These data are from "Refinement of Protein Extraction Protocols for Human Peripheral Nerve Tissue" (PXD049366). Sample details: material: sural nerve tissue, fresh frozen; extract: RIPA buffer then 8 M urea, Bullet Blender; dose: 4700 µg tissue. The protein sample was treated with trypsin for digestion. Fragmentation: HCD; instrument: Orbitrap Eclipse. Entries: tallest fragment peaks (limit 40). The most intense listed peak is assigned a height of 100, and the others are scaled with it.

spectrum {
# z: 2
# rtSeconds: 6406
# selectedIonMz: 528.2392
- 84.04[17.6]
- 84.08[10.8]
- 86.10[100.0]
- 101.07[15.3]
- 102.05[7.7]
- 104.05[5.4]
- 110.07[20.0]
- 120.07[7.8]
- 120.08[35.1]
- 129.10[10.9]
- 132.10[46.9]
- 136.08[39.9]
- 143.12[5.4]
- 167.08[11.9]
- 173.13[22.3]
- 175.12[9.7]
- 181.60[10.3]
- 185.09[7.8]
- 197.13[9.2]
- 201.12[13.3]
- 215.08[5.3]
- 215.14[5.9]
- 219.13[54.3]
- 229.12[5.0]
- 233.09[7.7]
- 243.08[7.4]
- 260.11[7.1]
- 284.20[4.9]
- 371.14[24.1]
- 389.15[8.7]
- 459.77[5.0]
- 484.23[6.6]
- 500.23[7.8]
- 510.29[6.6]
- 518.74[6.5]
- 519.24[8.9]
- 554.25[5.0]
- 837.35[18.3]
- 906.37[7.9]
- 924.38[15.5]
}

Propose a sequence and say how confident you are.
#1 EMQLDGYSI: 0.98

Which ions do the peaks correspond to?
Imm-E-H2O 84.04
Imm-L/I 86.10
Imm-Q 101.07
a1 102.05
Imm-M 104.05
y1 132.10
Imm-Y 136.08
y2-H2O 201.12
y2 219.13
int. LD 229.12
a2 233.09
b2-H2O 243.08
int. MQ 260.11
b3-H2O 371.14
b3 389.15
b4-H2O 484.23
parent-H2O²⁺ 519.24
y5 554.25
b7 837.35
b8-H2O 906.37
b8 924.38